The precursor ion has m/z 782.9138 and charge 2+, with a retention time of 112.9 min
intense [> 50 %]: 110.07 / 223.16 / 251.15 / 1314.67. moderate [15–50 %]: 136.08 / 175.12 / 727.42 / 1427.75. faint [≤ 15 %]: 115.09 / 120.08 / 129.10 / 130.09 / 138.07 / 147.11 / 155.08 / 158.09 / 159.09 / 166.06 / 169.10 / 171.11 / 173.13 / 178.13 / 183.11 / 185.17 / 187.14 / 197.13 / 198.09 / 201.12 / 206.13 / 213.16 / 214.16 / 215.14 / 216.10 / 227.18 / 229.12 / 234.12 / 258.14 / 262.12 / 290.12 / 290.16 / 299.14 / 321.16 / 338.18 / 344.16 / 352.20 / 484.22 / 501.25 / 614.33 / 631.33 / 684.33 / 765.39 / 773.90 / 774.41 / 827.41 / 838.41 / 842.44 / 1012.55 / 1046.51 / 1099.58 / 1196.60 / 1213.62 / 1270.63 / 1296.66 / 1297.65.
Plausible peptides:
  HLTNSGIDLLYYR - 99%
Formula: C71H109N19O21
Explained intensity: 78%
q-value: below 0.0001
Measured neutral mass: 1563.813 Da
Annotation: b2 251.15, a2 223.16, immonium H 110.07, y11 1314.67, y5 727.42, y1 175.12, immonium Y 136.08, y12 1427.75, y10 1213.62, y9 1099.58, y11-NH3 1297.65, y8 1012.55, y11-H2O 1296.66, y6 842.44, b3 352.20, internal ID-CO 201.12, y3 501.25, internal LT 215.14, y2-NH3 321.16, internal LT-H2O 197.13, internal TN 216.10, y2 338.18, internal LT-CO 187.14, y3-NH3 484.22, y4 614.33, b8 838.41, y10-NH3 1196.60, internal GI 171.11, internal LL 227.18, internal ID 229.12, internal SGI 258.14, internal TN-H2O 198.09, y1-NH3 158.09

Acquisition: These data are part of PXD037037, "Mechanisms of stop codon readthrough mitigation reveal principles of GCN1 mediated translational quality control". The study covers Caenorhabditis elegans and Homo sapiens. Enzymatic digestion was performed using trypsin. The spectra come from Q Exactive HF, and fragmentation was by HCD.